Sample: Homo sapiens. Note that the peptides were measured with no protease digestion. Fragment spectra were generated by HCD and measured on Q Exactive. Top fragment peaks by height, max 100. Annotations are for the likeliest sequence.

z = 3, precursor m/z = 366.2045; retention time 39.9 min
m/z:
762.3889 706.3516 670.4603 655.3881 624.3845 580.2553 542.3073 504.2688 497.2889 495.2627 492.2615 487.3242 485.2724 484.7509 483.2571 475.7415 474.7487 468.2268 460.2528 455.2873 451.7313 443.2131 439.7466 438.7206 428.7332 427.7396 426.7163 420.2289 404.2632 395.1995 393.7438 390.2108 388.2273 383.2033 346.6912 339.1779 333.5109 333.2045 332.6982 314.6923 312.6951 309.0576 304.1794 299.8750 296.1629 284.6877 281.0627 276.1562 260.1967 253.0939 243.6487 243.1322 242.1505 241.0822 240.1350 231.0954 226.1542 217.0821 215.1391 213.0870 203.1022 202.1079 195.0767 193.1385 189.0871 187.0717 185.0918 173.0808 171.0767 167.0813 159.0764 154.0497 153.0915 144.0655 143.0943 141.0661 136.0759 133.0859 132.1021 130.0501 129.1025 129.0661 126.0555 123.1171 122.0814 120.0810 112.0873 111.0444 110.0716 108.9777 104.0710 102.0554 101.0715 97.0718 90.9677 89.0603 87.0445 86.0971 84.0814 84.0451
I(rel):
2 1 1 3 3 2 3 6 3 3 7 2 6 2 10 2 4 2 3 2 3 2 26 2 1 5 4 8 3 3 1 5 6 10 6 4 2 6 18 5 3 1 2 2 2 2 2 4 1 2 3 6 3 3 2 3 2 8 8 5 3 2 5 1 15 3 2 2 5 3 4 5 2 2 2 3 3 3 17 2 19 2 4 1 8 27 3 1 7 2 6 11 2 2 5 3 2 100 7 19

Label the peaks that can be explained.
132.1021 y1 +L; 487.3242 y4 +KVQ; 624.3845 y5 +H; 312.6951 y5^2; 427.7396 y7^2 +TE; 492.2615 y8^2 +E; 243.1322 b2 +LE; 483.2571 b8^2; 242.1505 y2-18; 304.1794 y5-17^2; 215.1391 a2; 84.0451 immonium E-18; 84.0814 immonium K-17; 86.0971 immonium L/I; 101.0715 immonium Q; 102.0554 immonium E; 110.0716 immonium H

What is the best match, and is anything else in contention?
LETEHKVQL (0.98)

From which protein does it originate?
Pericentrin (PCNT, O95613), residues 673 to 681.

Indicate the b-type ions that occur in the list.
b2 and b8.